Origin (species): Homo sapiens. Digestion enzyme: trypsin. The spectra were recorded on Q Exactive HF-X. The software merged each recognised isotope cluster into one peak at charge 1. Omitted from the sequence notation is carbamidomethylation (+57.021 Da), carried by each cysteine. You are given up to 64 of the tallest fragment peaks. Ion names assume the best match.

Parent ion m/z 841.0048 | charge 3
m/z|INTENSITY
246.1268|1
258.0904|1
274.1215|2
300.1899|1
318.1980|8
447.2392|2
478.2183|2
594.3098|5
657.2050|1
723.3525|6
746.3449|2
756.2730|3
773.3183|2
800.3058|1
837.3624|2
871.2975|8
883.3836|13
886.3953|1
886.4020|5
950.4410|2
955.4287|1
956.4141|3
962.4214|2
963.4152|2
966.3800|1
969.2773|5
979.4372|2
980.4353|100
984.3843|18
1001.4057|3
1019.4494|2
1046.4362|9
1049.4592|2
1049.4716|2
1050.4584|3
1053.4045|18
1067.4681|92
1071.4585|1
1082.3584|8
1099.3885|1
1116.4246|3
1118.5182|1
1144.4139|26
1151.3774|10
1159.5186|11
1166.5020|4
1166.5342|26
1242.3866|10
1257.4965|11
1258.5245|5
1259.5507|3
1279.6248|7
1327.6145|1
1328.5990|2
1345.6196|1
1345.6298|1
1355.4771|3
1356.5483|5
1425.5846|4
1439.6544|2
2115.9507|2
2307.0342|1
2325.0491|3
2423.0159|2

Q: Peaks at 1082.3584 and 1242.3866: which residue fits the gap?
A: Taking the difference yields 160.0282, in agreement with cysteine (C) with carbamidomethylation, residue mass 160.0306.

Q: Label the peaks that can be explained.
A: y_2 (318.1980) | y_3 (447.2392) | y_4 (594.3098) | y_5 (723.3525) | y_6 (883.3836) | y_7 (980.4353) | y_8 (1067.4681) | y_9 (1166.5342) | y_10 (1279.6248) | y_11 (1439.6544) | b_8 (969.2773) | b_9 (1082.3584) | b_10 (1242.3866) | b_11 (1355.4771) | y_2-H2O (300.1899) | y_7-H2O (962.4214) | y_7-NH3 (963.4152) | y_8-H2O (1049.4592) | b_6-H3PO4 (657.2050) | b_7-H3PO4 (756.2730) | b_8-H3PO4 (871.2975) | b_9-H3PO4 (984.3843) | b_10-H3PO4 (1144.4139) | b_11-H3PO4 (1257.4965) | internal LC-CO (246.1268) | internal PC (258.0904) | internal LC (274.1215) | internal PCEFEH (800.3058)

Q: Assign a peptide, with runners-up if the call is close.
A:
* S(ph)AS(ph)PHDVDLCLVSPCEFEHR(+6) (99%)

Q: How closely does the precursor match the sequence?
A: Using the theoretical m/z of 841.0055, one obtains an error of -0.9 ppm.